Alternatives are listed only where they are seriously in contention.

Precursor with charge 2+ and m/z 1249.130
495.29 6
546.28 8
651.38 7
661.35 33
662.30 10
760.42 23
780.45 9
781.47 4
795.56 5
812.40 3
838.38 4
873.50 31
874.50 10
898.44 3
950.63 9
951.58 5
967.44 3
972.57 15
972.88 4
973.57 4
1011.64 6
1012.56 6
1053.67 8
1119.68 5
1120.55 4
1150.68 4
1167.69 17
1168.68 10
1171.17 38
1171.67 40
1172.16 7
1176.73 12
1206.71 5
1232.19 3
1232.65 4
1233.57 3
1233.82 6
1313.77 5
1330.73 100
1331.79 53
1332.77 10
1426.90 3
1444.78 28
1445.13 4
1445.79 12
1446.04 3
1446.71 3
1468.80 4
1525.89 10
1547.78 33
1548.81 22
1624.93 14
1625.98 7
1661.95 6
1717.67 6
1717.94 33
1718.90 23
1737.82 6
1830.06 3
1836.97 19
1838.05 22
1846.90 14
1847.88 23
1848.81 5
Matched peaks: b6 495.29; y4 546.28; b8 651.38; y5 661.35; y5 iso1 662.30; y6 760.42; b9 780.45; b9 iso1 781.47; y7 873.50; y7 iso1 874.50; b11 950.63; b11 iso1 951.58; y8 972.57; b12 1053.67; y9 1119.68; y9 iso1 1120.55; b13-NH3 1150.68; b13 1167.69; b13 iso1 1168.68; y23++ 1171.17; y10 1176.73; y11 1233.82; y12-NH3 1313.77; y12 1330.73; y12 iso1 1331.79; y13-H2O 1426.90; y13 1444.78; b17 1525.89; y14 1547.78; y14 iso1 1548.81; b18 1624.93; b18 iso1 1625.98; y16 1717.94; y16 iso1 1718.90; b19 1737.82; b20 1836.97; b20 iso1 1838.05; y17 1846.90
Peptide call: GVPAVAGVEGLCNPGGFVLVDENQR (very high, 99%)
Calculated monoisotopic mass: 2496.2431 Da
Intensity explained: 79%

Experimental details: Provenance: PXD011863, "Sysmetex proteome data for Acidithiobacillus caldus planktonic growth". Species sampled: Acidithiobacillus caldus. Recorded for this sample: material: planktonic cells. The sample was digested using trypsin. Instrument used: LTQ Orbitrap Elite. MS2 resolution: low (0.5 m/z tolerance).